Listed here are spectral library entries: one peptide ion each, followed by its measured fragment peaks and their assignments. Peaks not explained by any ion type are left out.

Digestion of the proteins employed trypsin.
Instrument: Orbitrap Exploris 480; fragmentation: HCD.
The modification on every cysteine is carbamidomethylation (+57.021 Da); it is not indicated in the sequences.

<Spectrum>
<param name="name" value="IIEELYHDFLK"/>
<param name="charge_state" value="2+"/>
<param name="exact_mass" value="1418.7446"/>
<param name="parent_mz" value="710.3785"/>
<Mz>120.081 129.102 130.086 136.076 147.113 199.180 227.175 372.177 400.164 416.160 468.246 485.258 522.297 597.287 659.356 822.413 935.506 1064.542 1175.578 1193.583</Mz>
<h>0.270 0.190 0.167 0.305 0.216 1.000 0.344 0.183 0.101 0.132 0.123 0.108 0.128 0.652 0.253 0.219 0.135 0.173 0.125 0.462</h>
<annotation>"immonium F" "y1-H2O" "y1-NH3" "immonium Y" "y1" "a2" "b2" "internal IEE" "internal HDF" "internal YHD" "y7^2" "b4" "y4" "y9^2" "y5" "y6" "y7" "y8" "y9-H2O" "y9"</annotation>
</Spectrum>
How sure: high, 99%

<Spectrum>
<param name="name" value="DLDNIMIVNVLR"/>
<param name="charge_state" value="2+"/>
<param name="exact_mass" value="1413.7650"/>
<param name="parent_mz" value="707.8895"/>
<Mz>158.093 175.119 200.140 201.123 202.083 214.119 217.137 228.133 229.118 230.077 245.133 271.177 288.203 313.187 326.135 327.205 343.162 344.145 387.273 430.194 440.175 441.163 458.184 474.205 484.291 501.315 543.279 554.250 571.273 600.382 685.283 702.318 713.467 827.488 844.507 957.589 1071.633 1169.642 1186.669</Mz>
<h>0.015 0.103 0.050 0.513 0.040 0.036 0.022 0.017 0.220 0.131 0.028 0.024 0.037 0.019 0.020 0.019 0.082 0.139 0.023 0.022 0.021 0.037 0.141 0.021 0.026 0.132 0.039 0.028 0.082 0.275 0.016 0.016 0.352 0.024 1.000 0.156 0.138 0.040 0.109</h>
<annotation>"y1-NH3" "y1" "internal NI-CO" "a2" "internal DN-CO" "internal VN" "internal IM-CO" "internal NI" "b2" "internal DN" "internal IM" "y2-NH3" "y2" "internal VNV" "b3-H2O" "internal IVN" "internal LDN" "b3" "y3" "a4" "b4-H2O" "b4-NH3" "b4" "internal DNIM" "y4-NH3" "y4" "a5" "b5-NH3" "b5" "y5" "b6-NH3" "b6" "y6" "y7-NH3" "y7" "y8" "y9" "y10-NH3" "y10"</annotation>
</Spectrum>
How sure: high, 99%